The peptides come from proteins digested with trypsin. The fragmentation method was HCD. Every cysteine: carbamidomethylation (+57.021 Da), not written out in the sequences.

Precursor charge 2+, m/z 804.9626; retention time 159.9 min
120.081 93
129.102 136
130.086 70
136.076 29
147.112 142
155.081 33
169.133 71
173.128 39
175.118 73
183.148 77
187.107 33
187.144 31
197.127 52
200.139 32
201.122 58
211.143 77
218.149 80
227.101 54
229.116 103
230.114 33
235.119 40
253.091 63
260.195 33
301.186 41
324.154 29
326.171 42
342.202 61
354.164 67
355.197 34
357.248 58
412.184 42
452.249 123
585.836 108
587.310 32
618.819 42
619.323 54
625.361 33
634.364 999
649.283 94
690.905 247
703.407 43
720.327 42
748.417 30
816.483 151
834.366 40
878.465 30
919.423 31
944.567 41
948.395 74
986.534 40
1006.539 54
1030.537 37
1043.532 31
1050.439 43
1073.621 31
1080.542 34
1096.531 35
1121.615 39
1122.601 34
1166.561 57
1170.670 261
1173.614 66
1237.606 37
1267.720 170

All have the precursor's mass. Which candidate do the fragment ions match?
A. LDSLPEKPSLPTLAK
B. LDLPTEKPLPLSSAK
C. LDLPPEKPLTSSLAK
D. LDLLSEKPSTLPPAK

Best fit: C

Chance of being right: 99%
Assignments:
y1-H2O 129.102
y1-NH3 130.086
y1 147.112
internal LP-CO 183.148
y2-H2O 200.139
a2 201.122
internal LP 211.143
y2 218.149
internal PE 227.101
b2 229.116
internal PPE 324.154
internal DLP 326.171
b3 342.202
internal PEK 355.197
internal PPEK 452.249
y11^2 585.836
y12-H2O^2 625.361
y12^2 634.364
y13^2 690.905
y14^2 748.417
y8 816.483
y9 944.567
y10 1073.621
y11 1170.670
y12 1267.720